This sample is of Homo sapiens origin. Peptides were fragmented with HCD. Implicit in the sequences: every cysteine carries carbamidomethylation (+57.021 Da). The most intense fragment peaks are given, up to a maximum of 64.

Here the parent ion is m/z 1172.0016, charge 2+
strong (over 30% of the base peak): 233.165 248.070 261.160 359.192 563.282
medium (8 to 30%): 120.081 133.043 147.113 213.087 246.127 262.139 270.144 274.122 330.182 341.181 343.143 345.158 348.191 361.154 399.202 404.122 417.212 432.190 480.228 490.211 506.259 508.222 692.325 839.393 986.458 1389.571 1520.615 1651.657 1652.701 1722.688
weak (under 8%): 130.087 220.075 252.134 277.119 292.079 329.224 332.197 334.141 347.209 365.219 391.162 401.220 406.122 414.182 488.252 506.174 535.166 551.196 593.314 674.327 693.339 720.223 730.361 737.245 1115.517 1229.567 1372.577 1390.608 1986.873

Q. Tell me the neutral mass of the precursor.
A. That works out to 2341.989 Da: (m/z − 1.00728) × 2.

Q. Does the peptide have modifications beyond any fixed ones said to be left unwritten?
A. No, there is none to report.

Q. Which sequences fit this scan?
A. FLSCIAMMCNEFFEGFPDK
Estimated probability: 99%

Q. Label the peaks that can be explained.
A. y1 at 147.113 | y2 at 262.139 | y3 at 359.192 | y4 at 506.259 | y5 at 563.282 | y6 at 692.325 | y7 at 839.393 | y8 at 986.458 | y11 at 1389.571 | y12 at 1520.615 | y14 at 1722.688 | b2 at 261.160 | b3 at 348.191 | b4 at 508.222 | y1-NH3 at 130.087 | y3-H2O at 341.181 | y4-H2O at 488.252 | b3-H2O at 330.182 | b4-H2O at 490.211 | b6-H2O at 674.327 | a2 at 233.165 | a4 at 480.228 | PD internal at 213.087 | SC-CO internal at 220.075 | CI-CO internal at 246.127 | SC internal at 248.070 | CI internal at 274.122 | EF internal at 277.119 | MC internal at 292.079 | FEG internal at 334.141 | LSC-H2O internal at 343.143 | CIA internal at 345.158 | LSC internal at 361.154 | NEF internal at 391.162 | CNE internal at 404.122 | MCN internal at 406.122 | SCIA internal at 432.190 | MCNE internal at 535.166 | F immonium at 120.081 | C(cam) immonium at 133.043